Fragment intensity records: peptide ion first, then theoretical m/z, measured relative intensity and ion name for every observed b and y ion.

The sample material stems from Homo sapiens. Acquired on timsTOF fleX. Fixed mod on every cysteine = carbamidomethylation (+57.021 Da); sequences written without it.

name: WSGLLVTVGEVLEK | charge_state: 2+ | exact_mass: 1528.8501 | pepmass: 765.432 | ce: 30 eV
# Mass, height, annotation
274.119, 0.39, b2+
389.239, 0.28, y3+
444.224, 0.16, b4+
488.308, 0.20, y4+
557.308, 0.17, b5+
617.350, 0.20, y5+
656.377, 0.32, b6+
674.372, 0.70, y6+
757.424, 0.27, b7+
773.440, 0.32, y7+
856.493, 0.27, b8+
874.488, 0.70, y8+
913.514, 0.06, b9+
973.556, 1.00, y9+
1042.557, 0.28, b10+
1086.641, 0.32, y10+
1141.625, 0.17, b11+
1254.709, 0.26, b12+
1256.746, 0.28, y12+
1343.778, 0.17, y13+

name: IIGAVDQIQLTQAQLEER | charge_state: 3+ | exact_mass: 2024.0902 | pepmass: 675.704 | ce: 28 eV
# Mass, height, annotation
227.175, 0.06, b2+
284.197, 0.16, b3+
304.162, 0.12, y2+
337.677, 0.03, y5++
355.234, 0.13, b4+
373.196, 0.10, y6++
433.204, 0.38, y3+
437.225, 0.21, y7++
454.302, 0.27, b5+
487.749, 0.27, y8++
544.291, 0.11, y9++
546.288, 0.36, y4+
569.329, 0.09, b6+
608.320, 0.12, y10++
664.862, 0.23, y11++
674.347, 0.51, y5+
697.388, 0.72, b7+
728.891, 0.10, y12++
745.384, 1.00, y6+
786.405, 0.12, y13++
810.472, 0.47, b8+
835.939, 0.05, y14++
871.458, 0.07, y15++
873.442, 0.69, y7+
899.968, 0.14, y16++
938.531, 0.43, b9+
956.510, 0.08, y17++
974.490, 0.72, y8+
1051.615, 0.16, b10+
1087.574, 0.33, y9+
1152.662, 0.11, b11+
1215.633, 0.14, y10+
1280.721, 0.10, b12+
1328.717, 0.04, y11+
1351.758, 0.02, b13+
1456.775, 0.03, y12+
1479.817, 0.01, b14+
1571.802, 0.05, y13+

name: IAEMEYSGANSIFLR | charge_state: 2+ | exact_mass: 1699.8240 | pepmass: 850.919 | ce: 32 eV
# Mass, height, annotation
314.171, 0.88, b3+
445.212, 1.00, b4+
749.430, 0.66, y6+
877.489, 0.69, y8+
881.371, 0.55, b8+

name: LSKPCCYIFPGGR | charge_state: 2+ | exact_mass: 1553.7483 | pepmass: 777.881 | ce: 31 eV
# Mass, height, annotation
329.218, 0.78, b3+
386.215, 0.73, y4+
426.271, 0.73, b4+
533.283, 0.53, y5+
646.367, 0.80, y6+
809.430, 0.31, y7+
909.396, 0.16, b7+
1169.548, 0.56, b9+
1226.545, 1.00, y10+

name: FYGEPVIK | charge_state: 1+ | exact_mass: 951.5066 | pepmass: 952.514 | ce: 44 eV
# Mass, height, annotation
311.139, 0.19, b2+
456.318, 0.50, y4+
497.203, 0.47, b4+
642.382, 1.00, y6+
693.324, 0.18, b6+
806.408, 0.23, b7+

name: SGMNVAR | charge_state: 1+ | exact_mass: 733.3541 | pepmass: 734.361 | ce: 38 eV
# Mass, height, annotation
390.144, 0.91, b4+
459.267, 0.94, y4+
489.213, 0.29, b5+
560.250, 0.66, b6+
647.329, 1.00, y6+

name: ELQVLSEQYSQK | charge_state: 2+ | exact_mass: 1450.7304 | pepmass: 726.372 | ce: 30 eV
# Mass, height, annotation
243.134, 0.31, b2+
275.171, 0.29, y2+
362.203, 0.19, y3+
371.193, 1.00, b3+
470.261, 0.42, b4+
525.267, 0.38, y4+
583.345, 0.36, b5+
653.325, 0.27, y5+
670.377, 0.18, b6+
782.368, 0.32, y6+
799.420, 0.08, b7+
869.400, 0.76, y7+
927.478, 0.35, b8+
982.484, 0.35, y8+
1081.552, 0.37, y9+
1090.542, 0.28, b9+
1209.611, 0.17, y10+

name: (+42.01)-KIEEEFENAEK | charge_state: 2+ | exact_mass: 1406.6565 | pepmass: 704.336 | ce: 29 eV
# Mass, height, annotation
413.239, 0.49, b3+
542.282, 0.34, b4+
590.278, 0.93, y5+
671.325, 0.66, b5+
737.346, 1.00, y6+
866.389, 0.54, y7+
995.432, 0.58, y8+
1261.558, 0.37, b10+

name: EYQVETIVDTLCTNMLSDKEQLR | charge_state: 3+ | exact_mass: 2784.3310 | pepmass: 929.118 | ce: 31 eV
# Mass, height, annotation
421.172, 0.42, b3+
520.240, 0.71, b4+
560.295, 0.60, y9++
649.283, 0.43, b5+
747.856, 0.73, y12++
750.330, 0.23, b6+
804.398, 1.00, y13++
863.415, 0.40, b7+
912.435, 0.88, y15++
961.969, 0.91, y16++
962.483, 0.62, b8+
1018.511, 0.62, y17++
1069.035, 0.72, y18++
1077.510, 0.09, b9+
1133.556, 0.52, y19++
1178.558, 0.89, b10+
1183.091, 0.82, y20++
1247.120, 0.89, y21++

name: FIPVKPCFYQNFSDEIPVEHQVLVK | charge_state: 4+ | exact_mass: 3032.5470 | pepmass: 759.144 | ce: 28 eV
# Mass, height, annotation
457.281, 0.51, b4+
524.811, 0.47, y9++
581.353, 0.63, y10++
723.451, 1.00, y6+
746.904, 0.49, y13++
820.438, 0.72, y14++
989.528, 0.65, b8+
1023.021, 0.55, y17++
1048.615, 0.27, y9+
1225.096, 0.44, y20++

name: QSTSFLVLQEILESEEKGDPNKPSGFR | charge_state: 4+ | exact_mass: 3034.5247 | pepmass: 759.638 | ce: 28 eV
# Mass, height, annotation
216.098, 0.53, b2+
451.746, 1.00, y8++
551.246, 0.33, b5+
563.294, 0.41, y5+
664.330, 0.35, b6+
763.398, 0.23, b7+
774.376, 0.64, y14++
838.897, 0.49, y15++
895.439, 0.49, y16++
951.981, 0.35, y17++
1016.503, 0.16, y18++
1017.511, 0.45, y9+
1067.531, 0.69, b19++

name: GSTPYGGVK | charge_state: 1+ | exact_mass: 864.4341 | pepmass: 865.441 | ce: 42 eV
# Mass, height, annotation
360.224, 0.67, y4+
563.246, 0.35, b6+
620.267, 0.59, b7+
620.340, 1.00, y6+
719.336, 0.44, b8+
721.388, 0.23, y7+
808.420, 0.59, y8+

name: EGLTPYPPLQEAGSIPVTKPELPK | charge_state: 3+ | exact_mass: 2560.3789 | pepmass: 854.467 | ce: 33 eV
# Mass, height, annotation
300.155, 0.91, b3+
401.203, 0.65, b4+
583.345, 0.51, y5+
661.319, 0.73, b6+
853.988, 0.57, y16++
855.425, 0.47, b8+
951.041, 0.66, y18++
1081.099, 1.00, y20++
1296.647, 0.30, b12+

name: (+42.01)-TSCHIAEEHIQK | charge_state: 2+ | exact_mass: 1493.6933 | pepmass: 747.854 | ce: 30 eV
# Mass, height, annotation
525.314, 0.32, y4+
641.271, 0.87, b5+
783.400, 0.69, y6+
841.351, 1.00, b7+
854.437, 0.84, y7+
967.521, 0.88, y8+
970.393, 0.51, b8+
1104.580, 0.74, y9+
1107.452, 0.76, b9+